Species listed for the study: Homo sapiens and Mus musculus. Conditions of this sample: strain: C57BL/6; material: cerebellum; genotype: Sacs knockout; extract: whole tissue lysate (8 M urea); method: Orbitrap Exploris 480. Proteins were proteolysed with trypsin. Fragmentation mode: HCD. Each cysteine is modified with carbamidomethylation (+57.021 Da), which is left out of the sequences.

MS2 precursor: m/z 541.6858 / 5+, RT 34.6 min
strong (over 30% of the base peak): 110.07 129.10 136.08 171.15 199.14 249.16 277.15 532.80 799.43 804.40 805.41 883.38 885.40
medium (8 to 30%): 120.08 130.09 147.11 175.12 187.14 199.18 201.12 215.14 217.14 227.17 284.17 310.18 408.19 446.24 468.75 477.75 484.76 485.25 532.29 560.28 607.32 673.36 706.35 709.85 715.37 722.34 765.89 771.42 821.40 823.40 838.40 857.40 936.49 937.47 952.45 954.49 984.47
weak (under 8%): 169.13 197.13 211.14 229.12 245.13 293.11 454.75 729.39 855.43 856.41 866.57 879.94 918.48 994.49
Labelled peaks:
147.11,y1
715.37,y12++
765.89,y13++
823.40,y14++
879.94,y15++
937.47,y16++
227.17,b2
129.10,y1-H2O
130.09,y1-NH3
199.18,a2
110.07,immonium H
136.08,immonium Y
Sequences that fit: {"ILAKYEIDLDTSDHAHLEHISRK": 0.90}
Mods: none
Intensity explained: 20%
Species: Mus musculus
Observed mass: 2703.393 Da